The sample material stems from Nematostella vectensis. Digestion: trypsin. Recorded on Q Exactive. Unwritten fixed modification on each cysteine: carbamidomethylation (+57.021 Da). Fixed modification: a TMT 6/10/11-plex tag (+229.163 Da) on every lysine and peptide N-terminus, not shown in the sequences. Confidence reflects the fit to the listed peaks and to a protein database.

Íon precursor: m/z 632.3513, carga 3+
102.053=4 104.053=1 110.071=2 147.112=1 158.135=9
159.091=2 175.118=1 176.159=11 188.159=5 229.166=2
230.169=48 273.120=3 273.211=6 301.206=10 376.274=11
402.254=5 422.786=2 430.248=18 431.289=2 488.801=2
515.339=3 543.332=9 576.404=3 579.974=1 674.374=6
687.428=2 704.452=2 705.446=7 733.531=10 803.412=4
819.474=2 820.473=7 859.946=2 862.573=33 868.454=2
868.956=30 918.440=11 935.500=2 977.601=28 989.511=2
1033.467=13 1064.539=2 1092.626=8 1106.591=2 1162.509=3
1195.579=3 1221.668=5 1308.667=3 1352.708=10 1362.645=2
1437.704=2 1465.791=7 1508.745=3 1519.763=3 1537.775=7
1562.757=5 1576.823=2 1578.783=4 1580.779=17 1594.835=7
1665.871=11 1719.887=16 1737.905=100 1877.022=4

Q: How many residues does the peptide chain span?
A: Peptide length = 10 residues.

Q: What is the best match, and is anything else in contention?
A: {"AEIMEDDEKK": "99%"}

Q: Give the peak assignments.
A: 230.169: tag ion; 862.573: y3+; 977.601: y4+; 430.248: b2+; 1033.467: b7+; 376.274: y1+; 918.440: b6+; 733.531: y2+; 301.206: b1+; 1352.708: y7+; 543.332: b3+; 1092.626: y5+; 1465.791: y8+; 1594.835: y9+; 674.374: b4+; 273.211: a1+; 1221.668: y6+; 402.254: a2+; 803.412: b5+; 1519.763: b9+; 515.339: a3+; 1162.509: b8+; 422.786: y3-H2O++; 1576.823: y9-H2O+; 104.053: M immonium

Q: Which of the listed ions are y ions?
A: y1, y2, y3, y4, y5, y6, y7, y8 and y9.